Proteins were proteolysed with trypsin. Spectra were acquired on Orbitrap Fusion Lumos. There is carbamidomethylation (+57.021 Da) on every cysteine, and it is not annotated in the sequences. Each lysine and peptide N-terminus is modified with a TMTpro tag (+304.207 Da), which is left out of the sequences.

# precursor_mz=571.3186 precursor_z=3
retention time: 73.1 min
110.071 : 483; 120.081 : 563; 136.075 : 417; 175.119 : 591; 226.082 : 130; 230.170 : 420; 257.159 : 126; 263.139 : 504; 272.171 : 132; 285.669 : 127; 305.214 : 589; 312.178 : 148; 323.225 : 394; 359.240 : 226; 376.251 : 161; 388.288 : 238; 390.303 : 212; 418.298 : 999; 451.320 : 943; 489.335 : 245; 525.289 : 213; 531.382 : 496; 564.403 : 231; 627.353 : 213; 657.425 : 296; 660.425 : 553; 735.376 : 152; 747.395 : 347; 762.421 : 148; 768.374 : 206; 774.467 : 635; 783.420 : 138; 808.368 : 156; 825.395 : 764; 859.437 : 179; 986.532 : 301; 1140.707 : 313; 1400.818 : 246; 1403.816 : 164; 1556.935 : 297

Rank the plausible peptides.
#1 LLENLGNENVHR (confidence 0.99)

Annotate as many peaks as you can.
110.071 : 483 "immonium H"; 120.081 : 563 "unknown"; 136.075 : 417 "unknown"; 175.119 : 591 "y1"; 226.082 : 130 "unknown"; 230.170 : 420 "unknown"; 257.159 : 126 "unknown"; 263.139 : 504 "unknown"; 272.171 : 132 "unknown"; 285.669 : 127 "unknown"; 305.214 : 589 "cleaved tag"; 312.178 : 148 "y2"; 323.225 : 394 "unknown"; 359.240 : 226 "unknown"; 376.251 : 161 "unknown"; 388.288 : 238 "unknown"; 390.303 : 212 "a1"; 418.298 : 999 "b1"; 451.320 : 943 "unknown"; 489.335 : 245 "unknown"; 525.289 : 213 "y4"; 531.382 : 496 "b2"; 564.403 : 231 "unknown"; 627.353 : 213 "unknown"; 657.425 : 296 "unknown"; 660.425 : 553 "b3"; 735.376 : 152 "unknown"; 747.395 : 347 "unknown"; 762.421 : 148 "unknown"; 768.374 : 206 "y6"; 774.467 : 635 "b4"; 783.420 : 138 "unknown"; 808.368 : 156 "y7-NH3"; 825.395 : 764 "y7"; 859.437 : 179 "unknown"; 986.532 : 301 "unknown"; 1140.707 : 313 "unknown"; 1400.818 : 246 "unknown"; 1403.816 : 164 "unknown"; 1556.935 : 297 "unknown"